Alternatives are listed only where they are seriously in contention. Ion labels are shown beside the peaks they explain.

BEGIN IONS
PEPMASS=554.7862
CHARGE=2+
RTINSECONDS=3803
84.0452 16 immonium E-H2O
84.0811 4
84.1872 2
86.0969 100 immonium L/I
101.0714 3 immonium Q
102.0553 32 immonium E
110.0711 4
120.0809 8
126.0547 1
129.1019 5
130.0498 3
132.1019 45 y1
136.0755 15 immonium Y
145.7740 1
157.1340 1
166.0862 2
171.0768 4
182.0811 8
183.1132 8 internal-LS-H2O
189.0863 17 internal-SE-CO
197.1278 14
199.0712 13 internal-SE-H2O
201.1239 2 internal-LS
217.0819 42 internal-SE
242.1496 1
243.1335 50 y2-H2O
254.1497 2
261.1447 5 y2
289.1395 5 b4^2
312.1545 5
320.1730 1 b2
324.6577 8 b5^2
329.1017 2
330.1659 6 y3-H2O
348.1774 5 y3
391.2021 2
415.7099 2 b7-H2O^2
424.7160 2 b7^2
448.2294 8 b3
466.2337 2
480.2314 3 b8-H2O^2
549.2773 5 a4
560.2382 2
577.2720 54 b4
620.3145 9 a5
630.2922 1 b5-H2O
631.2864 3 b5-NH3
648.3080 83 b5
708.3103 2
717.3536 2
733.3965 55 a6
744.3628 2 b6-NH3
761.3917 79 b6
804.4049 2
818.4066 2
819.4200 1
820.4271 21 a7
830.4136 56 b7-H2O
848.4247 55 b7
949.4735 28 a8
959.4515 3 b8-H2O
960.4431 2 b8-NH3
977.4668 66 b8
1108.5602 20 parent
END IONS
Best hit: RYQEALSEL
Probability: 99%
Mods: none; Elemental formula: C48H77N13O17; Intensity explained: 92%; Backbone bonds with an ion: 7 of 8; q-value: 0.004; Taxon: Homo sapiens; Order taken from the database: R1-Y2

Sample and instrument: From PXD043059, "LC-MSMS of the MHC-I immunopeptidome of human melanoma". organism=Homo sapiens. Recorded for this sample: extract: MHC class I immunoprecipitated peptides. The peptides under study were measured in the absence of a protease digestion step. Source instrument: orbitrap.